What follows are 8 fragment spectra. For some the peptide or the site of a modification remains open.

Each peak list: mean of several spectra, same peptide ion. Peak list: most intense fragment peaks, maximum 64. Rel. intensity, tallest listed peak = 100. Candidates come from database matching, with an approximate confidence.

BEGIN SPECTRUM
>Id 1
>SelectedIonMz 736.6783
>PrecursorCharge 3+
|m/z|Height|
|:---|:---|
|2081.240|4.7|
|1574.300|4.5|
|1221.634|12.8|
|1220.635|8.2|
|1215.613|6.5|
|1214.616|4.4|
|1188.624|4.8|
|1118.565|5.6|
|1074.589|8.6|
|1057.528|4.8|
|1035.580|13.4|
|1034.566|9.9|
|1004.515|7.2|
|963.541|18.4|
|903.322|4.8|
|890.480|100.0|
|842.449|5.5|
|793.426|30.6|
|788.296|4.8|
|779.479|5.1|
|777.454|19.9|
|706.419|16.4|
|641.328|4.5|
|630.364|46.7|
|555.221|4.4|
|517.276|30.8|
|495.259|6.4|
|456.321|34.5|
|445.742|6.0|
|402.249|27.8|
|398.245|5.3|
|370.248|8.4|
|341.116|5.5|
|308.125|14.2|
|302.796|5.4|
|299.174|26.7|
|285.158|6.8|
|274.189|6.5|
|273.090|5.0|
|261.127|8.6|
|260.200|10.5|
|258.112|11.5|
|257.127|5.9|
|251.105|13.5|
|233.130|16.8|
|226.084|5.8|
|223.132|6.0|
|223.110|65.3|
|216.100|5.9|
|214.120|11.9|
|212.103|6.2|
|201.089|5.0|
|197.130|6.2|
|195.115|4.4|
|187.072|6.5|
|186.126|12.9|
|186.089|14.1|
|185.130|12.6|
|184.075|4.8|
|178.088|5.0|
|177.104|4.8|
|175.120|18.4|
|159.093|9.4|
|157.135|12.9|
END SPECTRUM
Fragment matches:
a2	157.135
y1	175.120
b2	185.130
int(AN)	186.089
int(NV-28)	186.126
int(NP)	212.103
int(NV)	214.120
int(PY-28)	233.130
int(PY)	261.127
y2	274.189
int(ANV)	285.158
b3	299.174
a4	370.248
b4	398.245
y3	402.249
y7^2	445.742
b5-18	495.259
y4	517.276
y5	630.364
y6	793.426
y7	890.480
y8	1004.515
y9	1118.565
Putative IDs: {"IANVN(+0.98)EDGFENNPYLDQVR": "55%", "IANVNEDGFEN(+0.98)NPYLDQVR": "40%"}
Localization is not certain.
Protein: Ribosome-binding ATPase YchF (ychF, P0ABU2)

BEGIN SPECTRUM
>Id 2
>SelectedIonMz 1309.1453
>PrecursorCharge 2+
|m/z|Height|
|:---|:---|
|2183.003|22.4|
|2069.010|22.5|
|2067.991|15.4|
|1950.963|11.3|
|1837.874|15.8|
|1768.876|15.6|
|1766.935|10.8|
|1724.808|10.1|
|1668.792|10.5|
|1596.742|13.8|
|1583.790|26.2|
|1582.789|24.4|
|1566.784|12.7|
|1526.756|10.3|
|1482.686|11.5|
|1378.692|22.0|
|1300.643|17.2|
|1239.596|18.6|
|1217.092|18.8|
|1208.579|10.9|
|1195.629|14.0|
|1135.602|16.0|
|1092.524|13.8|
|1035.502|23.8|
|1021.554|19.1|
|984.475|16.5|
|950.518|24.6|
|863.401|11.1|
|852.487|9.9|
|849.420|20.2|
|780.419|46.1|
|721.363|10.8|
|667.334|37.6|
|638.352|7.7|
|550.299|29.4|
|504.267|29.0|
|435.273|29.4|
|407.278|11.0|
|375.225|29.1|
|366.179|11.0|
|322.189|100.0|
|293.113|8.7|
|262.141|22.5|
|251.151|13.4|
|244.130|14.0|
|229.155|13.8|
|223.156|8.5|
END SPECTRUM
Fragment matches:
int(HL-28)	223.156
y2-18	244.130
int(HL)	251.151
y2	262.141
int(YE)	293.113
b3	322.189
int(HLN(+0.98))	366.179
y3	375.225
a4	407.278
b4	435.273
y4	504.267
b5	550.299
y5	667.334
b7	721.363
y6	780.419
b8	849.420
y8	950.518
y9	1021.554
b9	1035.502
b10	1092.524
y10	1135.602
y21-17^2	1208.579
y21^2	1217.092
b11	1239.596
precursor-17^2	1300.643
y12	1378.692
b13	1482.686
y14	1582.789
y14 M+1	1583.790
b14	1596.742
b16	1724.808
y15	1768.876
b17	1837.874
b18	1950.963
y18	2067.991
y18 M+1	2069.010
y19	2183.003
Putative IDs: {"IAHLN(+0.98)GNQWGFGWNAGILYELDK": "98%"}
Formula: C122H173N31O34 | Theoretical neutral mass: 2616.2761 Da | Share of listed intensity explained: 87% | Protein: Long-chain fatty acid transport protein (fadL, P10384) | Residues the ladder does not order: I1-A2, G6-N7, G12-W13, D22-K23

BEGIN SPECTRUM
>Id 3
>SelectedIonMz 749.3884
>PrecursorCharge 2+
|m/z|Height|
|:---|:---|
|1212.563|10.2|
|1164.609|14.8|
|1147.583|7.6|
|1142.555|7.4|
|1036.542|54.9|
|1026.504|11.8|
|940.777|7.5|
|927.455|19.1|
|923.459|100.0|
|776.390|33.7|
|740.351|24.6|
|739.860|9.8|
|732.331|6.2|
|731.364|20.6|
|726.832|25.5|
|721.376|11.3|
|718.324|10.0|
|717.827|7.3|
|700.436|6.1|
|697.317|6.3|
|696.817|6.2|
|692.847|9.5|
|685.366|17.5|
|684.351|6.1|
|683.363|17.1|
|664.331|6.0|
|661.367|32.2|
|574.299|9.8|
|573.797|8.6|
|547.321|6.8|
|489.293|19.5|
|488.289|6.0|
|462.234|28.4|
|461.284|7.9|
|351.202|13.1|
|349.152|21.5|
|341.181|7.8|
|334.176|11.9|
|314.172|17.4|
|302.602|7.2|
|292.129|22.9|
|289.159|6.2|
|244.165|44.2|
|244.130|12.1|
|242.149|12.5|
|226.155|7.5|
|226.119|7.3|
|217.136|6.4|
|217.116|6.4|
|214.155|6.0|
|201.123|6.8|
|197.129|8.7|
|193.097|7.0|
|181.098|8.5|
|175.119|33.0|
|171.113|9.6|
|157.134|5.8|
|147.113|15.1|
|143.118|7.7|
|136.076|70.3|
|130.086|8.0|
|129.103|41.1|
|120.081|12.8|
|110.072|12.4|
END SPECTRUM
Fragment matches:
imm F	120.081
imm Y	136.076
a2	143.118
b2	171.113
y1	175.119
int(QI-28)	214.155
int(QI)	242.149
int(YQ)	292.129
b3	334.176
int(GYQ)	349.152
y4	461.284
b4	462.234
y10-18^2	573.797
y10-18^2 M+1	574.299
y6	661.367
y11^2	664.331
y12^2	692.847
y7	776.390
y8	923.459
y9	1036.542
y10-17	1147.583
y10	1164.609
Putative IDs: {"IGYQIFDAETGKR": "99%"}
Formula: C67H104N18O21 | Theoretical neutral mass: 1496.7623 Da | Share of listed intensity explained: 50% | Residues the ladder does not order: A8-E9, T10-K12

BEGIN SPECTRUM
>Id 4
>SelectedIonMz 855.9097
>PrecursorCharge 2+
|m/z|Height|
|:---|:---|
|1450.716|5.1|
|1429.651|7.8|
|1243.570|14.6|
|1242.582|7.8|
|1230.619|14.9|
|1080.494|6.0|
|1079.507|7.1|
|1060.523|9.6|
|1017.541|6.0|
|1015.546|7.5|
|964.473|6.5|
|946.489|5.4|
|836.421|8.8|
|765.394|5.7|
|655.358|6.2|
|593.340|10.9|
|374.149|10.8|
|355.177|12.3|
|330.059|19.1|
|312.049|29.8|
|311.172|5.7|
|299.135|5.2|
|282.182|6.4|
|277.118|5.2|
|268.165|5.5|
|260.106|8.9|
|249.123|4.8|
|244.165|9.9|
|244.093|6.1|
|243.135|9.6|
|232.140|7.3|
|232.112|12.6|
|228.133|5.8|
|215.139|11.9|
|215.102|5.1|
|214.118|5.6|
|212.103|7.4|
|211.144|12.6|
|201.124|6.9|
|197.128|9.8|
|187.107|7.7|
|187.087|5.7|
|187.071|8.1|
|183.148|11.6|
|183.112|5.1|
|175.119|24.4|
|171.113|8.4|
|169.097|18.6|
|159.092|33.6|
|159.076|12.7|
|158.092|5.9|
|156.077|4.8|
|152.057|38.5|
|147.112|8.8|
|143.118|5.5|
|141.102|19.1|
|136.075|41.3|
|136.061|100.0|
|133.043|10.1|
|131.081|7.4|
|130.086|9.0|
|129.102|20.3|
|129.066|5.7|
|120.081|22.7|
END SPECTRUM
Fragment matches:
imm Y	136.075
y1-17	158.092
imm W	159.092
y1	175.119
a2	183.148
b2	211.144
y2	232.140
int(AGN(+0.98))	244.093
b3	282.182
int(PAW)	355.177
y5	593.340
y7	765.394
y8	836.421
y10	1080.494
y11	1243.570
y12	1429.651
Putative IDs: {"IPAWYDEAGN(+0.98)VYVGR": "99%"}
Formula: C79H111N19O24 | Theoretical neutral mass: 1709.8049 Da | Share of listed intensity explained: 27% | Protein: Valine--tRNA ligase (valS, P07118) | Residues the ladder does not order: I1-P2, D6-E7, G9-N10, V11-V13

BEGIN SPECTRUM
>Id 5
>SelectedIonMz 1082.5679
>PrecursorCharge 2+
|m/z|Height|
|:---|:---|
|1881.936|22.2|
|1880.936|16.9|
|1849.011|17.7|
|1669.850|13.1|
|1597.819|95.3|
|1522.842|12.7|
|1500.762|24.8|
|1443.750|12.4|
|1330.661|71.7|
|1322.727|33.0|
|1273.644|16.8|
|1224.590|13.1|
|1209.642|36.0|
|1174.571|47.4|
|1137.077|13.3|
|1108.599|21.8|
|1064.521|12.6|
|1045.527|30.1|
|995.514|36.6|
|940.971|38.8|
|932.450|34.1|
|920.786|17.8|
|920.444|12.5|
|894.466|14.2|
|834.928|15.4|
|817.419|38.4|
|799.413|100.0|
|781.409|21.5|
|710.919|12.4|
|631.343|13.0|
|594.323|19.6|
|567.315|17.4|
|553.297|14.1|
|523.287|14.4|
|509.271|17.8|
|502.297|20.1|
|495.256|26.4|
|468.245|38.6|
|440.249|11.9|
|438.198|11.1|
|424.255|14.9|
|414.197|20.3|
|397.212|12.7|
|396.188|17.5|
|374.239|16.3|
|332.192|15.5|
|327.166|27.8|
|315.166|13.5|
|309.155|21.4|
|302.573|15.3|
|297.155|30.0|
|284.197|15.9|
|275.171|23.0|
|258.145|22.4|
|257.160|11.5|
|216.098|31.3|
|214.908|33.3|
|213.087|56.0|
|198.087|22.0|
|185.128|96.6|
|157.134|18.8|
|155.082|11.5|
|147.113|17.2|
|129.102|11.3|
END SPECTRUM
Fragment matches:
y1-18	129.102
y1	147.113
int(PG)	155.082
a2	157.134
b2	185.128
int(PD)	213.087
y2-18	257.160
y2-17	258.145
y2	275.171
b3	284.197
y3	374.239
int(PGLGV)	424.255
int(PDAPG)	438.198
y4	502.297
int(PGLGVE)	553.297
b6	567.315
y5	631.343
y14^2	799.413
y6	817.419
y15^2	834.928
y7	932.450
y17^2	940.971
y8	1045.527
y9	1174.571
y10	1273.644
y11	1330.661
y12	1443.750
y13	1500.762
y14	1597.819
y17	1880.936
y17 M+1	1881.936
Putative IDs: {"IAVPDAPGLGVELDWEQVQK": "99%"}
Formula: C98H154N24O31 | Theoretical neutral mass: 2163.1212 Da | Share of listed intensity explained: 59% | Protein: Glucarate dehydratase-related protein (gudX, Q46915) | Residues the ladder does not order: I1-A2, P4-D5

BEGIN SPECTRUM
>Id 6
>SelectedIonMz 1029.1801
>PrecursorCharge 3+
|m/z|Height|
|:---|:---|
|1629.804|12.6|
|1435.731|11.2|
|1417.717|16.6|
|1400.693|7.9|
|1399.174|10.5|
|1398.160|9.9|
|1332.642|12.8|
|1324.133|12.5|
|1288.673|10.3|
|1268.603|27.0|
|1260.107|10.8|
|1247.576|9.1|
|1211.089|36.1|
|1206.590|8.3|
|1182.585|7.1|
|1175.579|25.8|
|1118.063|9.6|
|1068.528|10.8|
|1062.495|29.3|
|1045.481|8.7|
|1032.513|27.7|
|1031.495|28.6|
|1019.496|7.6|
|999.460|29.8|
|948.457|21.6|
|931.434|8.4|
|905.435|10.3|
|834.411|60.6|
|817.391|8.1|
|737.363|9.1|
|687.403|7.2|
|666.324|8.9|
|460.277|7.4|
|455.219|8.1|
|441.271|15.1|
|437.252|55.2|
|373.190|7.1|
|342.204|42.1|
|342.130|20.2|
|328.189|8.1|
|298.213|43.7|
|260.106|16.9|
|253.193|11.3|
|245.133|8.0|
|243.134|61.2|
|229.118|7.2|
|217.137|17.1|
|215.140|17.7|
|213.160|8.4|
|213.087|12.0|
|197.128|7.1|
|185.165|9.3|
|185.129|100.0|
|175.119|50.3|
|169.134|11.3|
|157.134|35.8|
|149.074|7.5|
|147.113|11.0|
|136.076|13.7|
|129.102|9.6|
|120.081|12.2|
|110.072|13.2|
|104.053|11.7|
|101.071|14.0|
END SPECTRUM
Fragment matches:
imm Q	101.071
imm M	104.053
imm Y	136.076
a2	157.134
y1	175.119
b2	185.129
int(PD)	213.087
int(EI-28)	215.140
int(EV)	229.118
int(EI)	243.134
b3	298.213
int(EVV)	328.189
int(PDE)	342.130
y3	437.252
int(PDEI)	455.219
y5	666.324
y6	737.363
y7-17	817.391
y7	834.411
y8-17	931.434
y8	948.457
y9-17	1045.481
y9	1062.495
y10	1175.579
b11-17	1182.585
y11	1288.673
y12-17	1400.693
y12	1417.717
y14	1629.804
Putative IDs: {"IAIM(+15.99)QNGEVVQVGTPDEILNNPANDYVR": "90%"}
Formula: C132H213N37O46S | Theoretical neutral mass: 3084.5186 Da | Share of listed intensity explained: 58% | Protein: Glycine betaine/proline betaine transport system ATP-binding protein ProV (proV, P14175) | Residues the ladder does not order: I1-A2, M4-T14, P15-D16, N24-D25, Y26-V27

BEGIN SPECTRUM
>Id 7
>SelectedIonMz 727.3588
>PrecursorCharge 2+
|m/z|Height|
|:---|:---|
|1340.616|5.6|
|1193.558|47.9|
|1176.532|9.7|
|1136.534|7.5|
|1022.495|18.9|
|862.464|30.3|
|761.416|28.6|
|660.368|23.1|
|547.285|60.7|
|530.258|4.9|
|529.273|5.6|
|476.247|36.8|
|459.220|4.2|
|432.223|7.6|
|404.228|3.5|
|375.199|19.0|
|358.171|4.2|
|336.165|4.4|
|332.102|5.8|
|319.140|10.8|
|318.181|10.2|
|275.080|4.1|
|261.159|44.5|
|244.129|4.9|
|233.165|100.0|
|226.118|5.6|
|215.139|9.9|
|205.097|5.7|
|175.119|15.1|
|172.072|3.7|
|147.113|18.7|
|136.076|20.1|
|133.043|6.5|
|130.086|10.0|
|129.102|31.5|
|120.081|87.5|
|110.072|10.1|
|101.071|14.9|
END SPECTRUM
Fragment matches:
imm F	120.081
y1-18	129.102
y1-17	130.086
imm C(cam)	133.043
y1	147.113
int(GN)	172.072
int(FG)	205.097
int(TI)	215.139
a2	233.165
y2-17	244.129
b2	261.159
int(NC(+57.02))	275.080
b3	318.181
int(FGN)	319.140
int(GNC(+57.02))	332.102
y3-17	358.171
y3	375.199
a4	404.228
b4	432.223
y4-17	459.220
y4	476.247
y5-18	529.273
y5-17	530.258
y5	547.285
y6	660.368
y7	761.416
y8	862.464
y9	1022.495
y10	1136.534
b11-17	1176.532
b11	1193.558
y12	1340.616
Putative IDs: {"IFGNC(+57.02)TTIATNNK": "99%"}
Formula: C61H100N18O21S | Theoretical neutral mass: 1452.7031 Da | Share of listed intensity explained: 91% | Protein: Ribosomal RNA large subunit methyltransferase G (rlmG, P42596) | Residues the ladder does not order: none

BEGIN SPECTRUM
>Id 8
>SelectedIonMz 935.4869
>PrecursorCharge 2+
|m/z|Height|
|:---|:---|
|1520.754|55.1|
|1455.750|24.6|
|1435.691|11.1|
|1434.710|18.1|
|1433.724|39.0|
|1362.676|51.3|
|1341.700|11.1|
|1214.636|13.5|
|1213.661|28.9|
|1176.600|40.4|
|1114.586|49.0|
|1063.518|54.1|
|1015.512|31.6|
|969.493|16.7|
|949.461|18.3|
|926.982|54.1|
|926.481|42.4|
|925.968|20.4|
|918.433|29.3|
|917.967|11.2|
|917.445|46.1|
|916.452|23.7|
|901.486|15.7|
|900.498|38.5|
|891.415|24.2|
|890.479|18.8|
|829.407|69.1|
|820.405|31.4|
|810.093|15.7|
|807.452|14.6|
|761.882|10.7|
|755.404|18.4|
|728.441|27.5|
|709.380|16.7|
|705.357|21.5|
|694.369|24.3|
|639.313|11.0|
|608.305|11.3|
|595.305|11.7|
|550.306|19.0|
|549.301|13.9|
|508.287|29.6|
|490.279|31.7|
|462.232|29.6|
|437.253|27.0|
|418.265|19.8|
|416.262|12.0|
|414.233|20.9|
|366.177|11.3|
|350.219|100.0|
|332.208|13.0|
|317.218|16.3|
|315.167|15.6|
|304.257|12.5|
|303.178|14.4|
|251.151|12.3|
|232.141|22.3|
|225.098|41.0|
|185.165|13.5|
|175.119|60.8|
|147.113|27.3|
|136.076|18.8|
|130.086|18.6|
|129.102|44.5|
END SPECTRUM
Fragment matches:
y1	175.119
y2	232.141
y3	303.178
b3	315.167
b4	414.233
y4	416.262
b6-18	639.313
y7	728.441
y9	900.498
precursor-18^2	926.481
precursor-17^2	926.982
y10	1015.512
y11	1114.586
y12	1213.661
Putative IDs: {"KADVN(+0.98)QVVDGDALQLAGR": "99%"}
Formula: C78H132N24O29 | Theoretical neutral mass: 1868.9592 Da | Share of listed intensity explained: 25% | Protein: tRNA pseudouridine synthase D (truD, Q57261) | Residues the ladder does not order: K1-D3, N5-Q6, G10-D11, A12-Q14

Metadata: Biological source: Escherichia coli. Acquired with HCD fragmentation.